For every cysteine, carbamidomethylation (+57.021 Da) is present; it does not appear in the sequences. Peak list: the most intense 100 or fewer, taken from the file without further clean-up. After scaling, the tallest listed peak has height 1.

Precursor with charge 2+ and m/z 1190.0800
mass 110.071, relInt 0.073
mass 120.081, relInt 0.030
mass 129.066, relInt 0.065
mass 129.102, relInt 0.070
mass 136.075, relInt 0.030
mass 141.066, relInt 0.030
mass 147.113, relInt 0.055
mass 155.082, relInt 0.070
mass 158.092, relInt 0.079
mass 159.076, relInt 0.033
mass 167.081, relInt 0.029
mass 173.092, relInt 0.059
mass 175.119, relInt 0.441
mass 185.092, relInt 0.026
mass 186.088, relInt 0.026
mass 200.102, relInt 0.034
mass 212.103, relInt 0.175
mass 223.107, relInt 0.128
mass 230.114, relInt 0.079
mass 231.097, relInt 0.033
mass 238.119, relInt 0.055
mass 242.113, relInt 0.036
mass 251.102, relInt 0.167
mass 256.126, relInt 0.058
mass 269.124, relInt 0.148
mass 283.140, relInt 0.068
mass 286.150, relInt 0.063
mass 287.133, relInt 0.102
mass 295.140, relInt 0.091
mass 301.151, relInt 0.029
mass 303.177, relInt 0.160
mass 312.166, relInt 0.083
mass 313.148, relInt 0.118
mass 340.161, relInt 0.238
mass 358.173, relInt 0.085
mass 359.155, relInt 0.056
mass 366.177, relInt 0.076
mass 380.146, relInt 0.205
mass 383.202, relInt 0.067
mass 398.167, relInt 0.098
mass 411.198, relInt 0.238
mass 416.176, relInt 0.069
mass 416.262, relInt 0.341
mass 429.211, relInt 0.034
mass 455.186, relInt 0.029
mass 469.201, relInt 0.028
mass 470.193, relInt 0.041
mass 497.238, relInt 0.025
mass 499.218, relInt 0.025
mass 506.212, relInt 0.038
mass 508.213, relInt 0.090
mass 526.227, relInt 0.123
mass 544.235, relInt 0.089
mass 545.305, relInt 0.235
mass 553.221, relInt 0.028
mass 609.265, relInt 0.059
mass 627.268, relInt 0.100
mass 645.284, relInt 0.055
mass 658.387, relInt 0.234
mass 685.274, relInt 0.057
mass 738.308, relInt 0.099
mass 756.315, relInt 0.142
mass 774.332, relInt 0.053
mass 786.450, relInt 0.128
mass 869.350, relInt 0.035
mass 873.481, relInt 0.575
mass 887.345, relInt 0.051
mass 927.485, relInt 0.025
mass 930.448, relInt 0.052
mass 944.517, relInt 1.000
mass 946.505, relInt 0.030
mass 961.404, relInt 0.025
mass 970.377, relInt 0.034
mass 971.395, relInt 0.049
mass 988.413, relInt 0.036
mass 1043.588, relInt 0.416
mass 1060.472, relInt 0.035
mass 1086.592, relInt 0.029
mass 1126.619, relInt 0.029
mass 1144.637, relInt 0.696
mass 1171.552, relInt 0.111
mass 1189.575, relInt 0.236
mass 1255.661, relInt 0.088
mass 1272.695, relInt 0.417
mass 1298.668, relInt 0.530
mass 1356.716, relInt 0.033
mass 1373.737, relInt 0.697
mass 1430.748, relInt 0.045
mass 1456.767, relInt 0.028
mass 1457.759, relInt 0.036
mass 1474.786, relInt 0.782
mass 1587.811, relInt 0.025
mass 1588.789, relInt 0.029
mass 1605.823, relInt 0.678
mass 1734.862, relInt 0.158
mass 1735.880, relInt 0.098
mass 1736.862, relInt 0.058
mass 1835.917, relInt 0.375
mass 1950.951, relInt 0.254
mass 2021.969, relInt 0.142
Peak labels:
175.119,y1 +R
303.177,y2 +Q
416.262,y3 +L
545.305,y4 +E
658.387,y5 +L
786.450,y6 +Q
873.481,y7 +S
944.517,y8 +A
1043.588,y9 +V
1144.637,y10 +T
1272.695,y11 +Q
1373.737,y12 +T
1474.786,y13 +T
1605.823,y14 +M
1734.862,y15 +E
1835.917,y16 +T
1950.951,y17 +D
2021.969,y18 +A
129.066,b2 +GA
186.088,b3 +G
287.133,b4 +T
358.173,b5 +A
429.211,b6 +A
544.235,b7 +D
645.284,b8 +T
774.332,b9 +E
286.150,y2-NH3
927.485,y8-NH3
1126.619,y10-H2O
1255.661,y11-NH3
1356.716,y12-NH3
1456.767,y13-H2O
1457.759,y13-NH3
1587.811,y14-H2O
1588.789,y14-NH3
269.124,b4-H2O
340.161,b5-H2O
411.198,b6-H2O
526.227,b7-H2O
627.268,b8-H2O
756.315,b9-H2O
887.345,b10-H2O
988.413,b11-H2O
158.092,a3
141.066,internal GT-H2O
155.082,internal TA-H2O
159.076,internal GT
173.092,internal TA
212.103,internal TQ-H2O
230.114,internal TQ
231.097,internal TE
301.151,internal AGTA
359.155,internal TAAD
1735.880,y15 iso1
ID: GAGTAADTEMTTQTVASQLELQR
Match confidence: 99%
Also possible: -
Mods: none
Formula: C96H163N29O39S
Theoretical neutral mass: 2378.1384 Da
Precursor error: +3.0 ppm
Share of listed intensity explained: 75%
Neutral mass: 2378.145 Da
Peptide ends: one end was not made by the enzyme
Order not fixed by the main ion series: G1-A2

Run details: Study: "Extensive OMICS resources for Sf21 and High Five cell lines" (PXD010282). Species in the dataset: Spodoptera frugiperda and Trichoplusia ni. Experimental condition: strain: Sf21; material: cells; extract: tryptic peptides, high pH reversed-phase prefractionated; method: MaxQuant Andromeda peak list, HCD FTMS. Digested with trypsin. Multiply charged fragments may be listed at their singly charged m/z, since the data were charge-deconvoluted.